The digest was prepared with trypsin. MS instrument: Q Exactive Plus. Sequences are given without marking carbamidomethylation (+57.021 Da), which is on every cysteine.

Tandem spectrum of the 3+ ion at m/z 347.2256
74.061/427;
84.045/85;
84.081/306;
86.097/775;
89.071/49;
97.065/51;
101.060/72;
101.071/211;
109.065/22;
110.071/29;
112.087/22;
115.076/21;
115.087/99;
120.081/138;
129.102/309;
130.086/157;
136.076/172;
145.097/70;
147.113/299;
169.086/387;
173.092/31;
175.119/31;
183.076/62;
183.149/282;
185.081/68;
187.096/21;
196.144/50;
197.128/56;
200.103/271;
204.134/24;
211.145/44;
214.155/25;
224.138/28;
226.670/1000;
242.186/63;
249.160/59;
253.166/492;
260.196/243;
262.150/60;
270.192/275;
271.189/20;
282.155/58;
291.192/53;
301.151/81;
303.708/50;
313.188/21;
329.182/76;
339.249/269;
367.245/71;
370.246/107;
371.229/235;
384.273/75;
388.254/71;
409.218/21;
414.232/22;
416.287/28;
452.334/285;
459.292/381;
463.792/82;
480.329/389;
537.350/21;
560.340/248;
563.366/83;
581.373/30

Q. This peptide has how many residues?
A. It has 9 residues.

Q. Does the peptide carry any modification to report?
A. No, none.

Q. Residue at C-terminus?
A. K (lysine).

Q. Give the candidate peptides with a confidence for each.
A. {"LRPITAQLK": 0.99}

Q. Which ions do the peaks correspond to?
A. 74.061 -> y1++ | 84.045 -> imm(Q-NH3) | 84.081 -> imm(K-NH3) | 86.097 -> imm(L/I) | 101.071 -> imm(Q) | 112.087 -> imm(R-NH3) | 129.102 -> y1-H2O | 130.086 -> y1-NH3 | 145.097 -> internal TA-CO | 147.113 -> y1 | 173.092 -> internal TA | 175.119 -> b3-H2O++ | 183.149 -> internal PI-CO | 200.103 -> internal AQ | 211.145 -> internal PI | 242.186 -> y2-H2O | 253.166 -> b2-NH3 | 260.196 -> y2 | 270.192 -> b2 | 291.192 -> b5++ | 301.151 -> internal TAQ | 313.188 -> internal AQL | 339.249 -> a3 | 367.245 -> b3 | 370.246 -> y3-H2O | 371.229 -> y3-NH3 | 388.254 -> y3 | 414.232 -> internal ITAQ | 452.334 -> a4 | 459.292 -> y4 | 463.792 -> y8++ | 480.329 -> b4 | 560.340 -> y5 | 563.366 -> b5-H2O | 581.373 -> b5

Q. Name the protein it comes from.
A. Dedicator of cytokinesis protein 7 (Dock7, Q8R1A4), residues 502 to 510.